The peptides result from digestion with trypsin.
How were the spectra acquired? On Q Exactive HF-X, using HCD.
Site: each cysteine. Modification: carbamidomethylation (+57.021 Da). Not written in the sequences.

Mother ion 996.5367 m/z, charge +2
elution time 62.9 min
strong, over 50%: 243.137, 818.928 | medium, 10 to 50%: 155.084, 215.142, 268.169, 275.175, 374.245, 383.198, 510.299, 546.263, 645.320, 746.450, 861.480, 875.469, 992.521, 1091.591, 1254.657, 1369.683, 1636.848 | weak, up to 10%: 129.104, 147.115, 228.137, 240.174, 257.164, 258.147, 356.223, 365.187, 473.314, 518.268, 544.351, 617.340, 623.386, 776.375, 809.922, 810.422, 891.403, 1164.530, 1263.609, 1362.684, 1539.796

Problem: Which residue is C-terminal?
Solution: Lysine (K).

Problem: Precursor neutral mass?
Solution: The m/z less the proton mass (1.00728), all multiplied by 2, is 1991.059 Da.

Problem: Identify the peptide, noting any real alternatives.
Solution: LEIPGIDYVMDTTAVVQK
Match probability: 0.99

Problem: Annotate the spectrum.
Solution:
147.115 → y1
275.175 → y2
374.245 → y3
473.314 → y4
544.351 → y5
746.450 → y7
861.480 → y8
992.521 → y9
1091.591 → y10
1254.657 → y11
1369.683 → y12
1539.796 → y14
1636.848 → y15
818.928 → y15 2+
875.469 → y16 2+
243.137 → b2
356.223 → b3
510.299 → b5
623.386 → b6
129.104 → y1-H2O
257.164 → y2-H2O
258.147 → y2-NH3
809.922 → y15-H2O 2+
215.142 → a2
155.084 → internal PG
228.137 → internal VQ
268.169 → internal IPG
383.198 → internal PGID
546.263 → internal PGIDY
810.422 → y15-H2O 2+ 13C